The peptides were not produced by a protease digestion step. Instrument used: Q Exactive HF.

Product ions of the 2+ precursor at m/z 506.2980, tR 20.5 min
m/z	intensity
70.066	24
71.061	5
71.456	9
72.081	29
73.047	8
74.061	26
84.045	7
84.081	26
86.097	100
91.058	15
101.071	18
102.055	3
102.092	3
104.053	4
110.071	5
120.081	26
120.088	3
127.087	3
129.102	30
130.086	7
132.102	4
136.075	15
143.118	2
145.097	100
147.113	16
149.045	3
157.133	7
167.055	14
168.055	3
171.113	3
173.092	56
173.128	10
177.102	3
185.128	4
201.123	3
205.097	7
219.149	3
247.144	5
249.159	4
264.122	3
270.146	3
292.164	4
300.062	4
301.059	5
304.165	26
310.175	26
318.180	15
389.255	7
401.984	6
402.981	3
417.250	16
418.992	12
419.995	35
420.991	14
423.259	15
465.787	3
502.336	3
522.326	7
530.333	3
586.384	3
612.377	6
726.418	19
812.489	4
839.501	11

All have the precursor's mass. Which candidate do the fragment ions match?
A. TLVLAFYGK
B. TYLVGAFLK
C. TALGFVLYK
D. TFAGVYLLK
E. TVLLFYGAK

Answer: C
Matches among the b and y ions: 1 for A, 1 for B, 7 for C, 1 for D and 2 for E.

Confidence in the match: 0.99
Assigned peaks: 147.113 = y1; 310.175 = y2; 423.259 = y3; 522.326 = y4; 726.418 = y6; 839.501 = y7; 173.092 = b2; 129.102 = y1-H2O; 130.086 = y1-NH3; 292.164 = y2-H2O; 74.061 = a1; 145.097 = a2; 143.118 = int. LG-CO; 157.133 = int. AL-CO; 171.113 = int. LG; 177.102 = int. GF-CO; 185.128 = int. AL; 205.097 = int. GF; 219.149 = int. FV-CO; 247.144 = int. FV; 304.165 = int. GFV; 318.180 = int. LGF; 417.250 = int. LGFV; 72.081 = imm V; 84.081 = imm K-NH3; 86.097 = imm L/I; 120.081 = imm F; 136.075 = imm Y